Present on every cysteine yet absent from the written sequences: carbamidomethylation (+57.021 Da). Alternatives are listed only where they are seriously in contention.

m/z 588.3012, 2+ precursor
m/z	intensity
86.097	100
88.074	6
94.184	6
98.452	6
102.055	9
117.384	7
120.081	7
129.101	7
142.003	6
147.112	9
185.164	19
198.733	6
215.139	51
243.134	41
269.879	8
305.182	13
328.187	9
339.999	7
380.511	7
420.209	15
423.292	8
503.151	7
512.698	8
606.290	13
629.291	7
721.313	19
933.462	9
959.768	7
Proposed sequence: IELVDWDGTK
Estimated probability: 0.99
Modifications: none | Precursor error: +0.7 ppm | Bonds covered: 6 of 9 | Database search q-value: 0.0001 | Protein: Fibrinogen gamma chain (FGG, A0A671YIN0) | Precursor neutral mass: 1174.588 Da | Order taken from the database: I1-E2, L3-V4, G8-T9
Assigned peaks: 86.097 = imm(L/I), 102.055 = imm(E), 129.101 = y1-H2O, 147.112 = y1, 215.139 = a2, 243.134 = b2, 305.182 = y3, 328.187 = internal LVD, 420.209 = y4, 606.290 = y5, 721.313 = y6, 933.462 = y8

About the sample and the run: The sample analysed here came from Sparus aurata. Recorded for this sample: material: liver; trial: hypoxia; time: 48 h. Protease for the digest: trypsin. Tandem mass spectra were obtained on Q Exactive.